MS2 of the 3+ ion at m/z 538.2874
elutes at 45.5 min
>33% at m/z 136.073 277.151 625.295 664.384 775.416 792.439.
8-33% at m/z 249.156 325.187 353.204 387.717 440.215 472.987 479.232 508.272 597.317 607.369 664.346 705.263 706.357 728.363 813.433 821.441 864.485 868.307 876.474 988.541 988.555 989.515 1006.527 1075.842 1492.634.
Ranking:
1. YIYGQPVQGVAYVR, probability 90%
Modified residues: none | Mass error: -0.3 ppm | Matched intensity: 49% | Backbone bonds with an ion: 5 of 13 | Precursor neutral mass: 1611.840 Da | Order taken from the database: Y1-I2, G4-Q5, P6-V7, G9-R14
Assigned peaks:
a2 249.16
b2 277.15
internal-QPV 325.19
b3 440.22
b4-18 479.23
b5 625.30
y6 664.38
y7-17 775.42
y7 792.44
y9 988.56

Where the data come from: The protease used was trypsin.